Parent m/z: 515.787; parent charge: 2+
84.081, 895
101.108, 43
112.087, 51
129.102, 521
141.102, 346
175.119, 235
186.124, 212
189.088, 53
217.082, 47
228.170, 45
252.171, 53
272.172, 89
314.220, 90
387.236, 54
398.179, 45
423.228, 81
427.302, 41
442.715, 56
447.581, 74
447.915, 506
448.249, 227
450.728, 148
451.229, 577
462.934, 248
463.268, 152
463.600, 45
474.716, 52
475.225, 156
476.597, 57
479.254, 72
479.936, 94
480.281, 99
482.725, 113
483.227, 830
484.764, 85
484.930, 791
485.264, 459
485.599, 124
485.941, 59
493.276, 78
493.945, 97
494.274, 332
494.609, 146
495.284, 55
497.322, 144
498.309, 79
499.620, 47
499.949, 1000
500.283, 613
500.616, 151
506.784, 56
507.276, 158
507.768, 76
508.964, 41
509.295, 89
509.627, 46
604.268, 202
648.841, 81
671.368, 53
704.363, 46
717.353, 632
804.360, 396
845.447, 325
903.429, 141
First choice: (cam)-KKLEGGGER (prob. 90%)
Elemental formula: C42H75N15O15; Monoisotopic mass: 1029.5567 Da; Backbone bonds with an ion: 5 of 8; Residues whose order the peaks leave open: G5-E8
Identified fragments: [(84.081, "K-NH3 immonium"), (101.108, "K immonium"), (112.087, "R-NH3 immonium"), (175.119, "y1+"), (186.124, "b1+"), (314.220, "b2+"), (423.228, "y8++"), (427.302, "b3+"), (475.225, "y5+"), (506.784, "prec-H2O++"), (507.276, "prec-NH3++"), (604.268, "y6+"), (717.353, "y7+"), (845.447, "y8+")]

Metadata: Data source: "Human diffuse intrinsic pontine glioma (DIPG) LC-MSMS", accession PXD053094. Sampled organism(s): Homo sapiens. Conditions of this sample: material: anti-Flag immunoprecipitate from whole-cell lysate; extract: Flag affinity pull-down, SDS-PAGE gel bands. Proteolytic enzyme: trypsin. MS2 spectra: HCD, acquired on Q Exactive HF.